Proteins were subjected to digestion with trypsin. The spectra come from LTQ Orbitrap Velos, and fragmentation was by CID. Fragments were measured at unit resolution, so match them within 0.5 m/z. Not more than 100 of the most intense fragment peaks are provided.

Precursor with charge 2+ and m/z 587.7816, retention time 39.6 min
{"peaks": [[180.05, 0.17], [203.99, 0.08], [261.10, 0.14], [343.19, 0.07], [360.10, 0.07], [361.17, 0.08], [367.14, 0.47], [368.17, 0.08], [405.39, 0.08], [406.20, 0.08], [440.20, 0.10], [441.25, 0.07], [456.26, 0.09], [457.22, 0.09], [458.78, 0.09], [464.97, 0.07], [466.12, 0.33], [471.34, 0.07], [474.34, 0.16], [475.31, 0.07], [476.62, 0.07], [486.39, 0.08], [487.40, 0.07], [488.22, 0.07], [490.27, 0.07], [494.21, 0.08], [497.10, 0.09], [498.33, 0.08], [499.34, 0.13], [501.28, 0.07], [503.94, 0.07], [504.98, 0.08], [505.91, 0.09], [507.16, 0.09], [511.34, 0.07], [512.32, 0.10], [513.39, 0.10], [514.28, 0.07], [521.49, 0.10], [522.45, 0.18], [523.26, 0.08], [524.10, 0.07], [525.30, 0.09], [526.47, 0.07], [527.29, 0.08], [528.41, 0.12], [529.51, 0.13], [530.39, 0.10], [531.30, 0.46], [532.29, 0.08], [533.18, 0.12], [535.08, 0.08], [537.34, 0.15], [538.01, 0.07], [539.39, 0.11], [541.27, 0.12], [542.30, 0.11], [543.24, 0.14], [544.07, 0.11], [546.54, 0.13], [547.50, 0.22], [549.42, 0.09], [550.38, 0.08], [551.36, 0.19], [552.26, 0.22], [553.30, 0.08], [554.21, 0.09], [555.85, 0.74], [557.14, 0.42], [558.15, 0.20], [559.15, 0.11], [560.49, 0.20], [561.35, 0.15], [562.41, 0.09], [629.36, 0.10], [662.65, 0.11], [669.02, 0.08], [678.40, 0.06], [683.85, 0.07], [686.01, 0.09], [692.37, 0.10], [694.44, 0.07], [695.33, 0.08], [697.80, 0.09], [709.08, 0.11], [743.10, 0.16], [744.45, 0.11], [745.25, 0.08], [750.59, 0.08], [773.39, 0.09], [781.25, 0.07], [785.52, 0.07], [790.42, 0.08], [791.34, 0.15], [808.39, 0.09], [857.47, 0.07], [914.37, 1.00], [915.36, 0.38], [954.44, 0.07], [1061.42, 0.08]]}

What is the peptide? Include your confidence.
IM[Oxidation]GNNYVYGK [firm, 99%]

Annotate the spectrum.
203.99 y2, 367.14 y3, 466.12 y4, 629.36 y5, 857.47 y7, 914.37 y8, 1061.42 y9, 531.30 y9^2+, 261.10 b2, 709.08 b6, 808.39 b7, 791.34 b7-17, 954.44 b8-17, 368.17 y3 isotope, 915.36 y8 isotope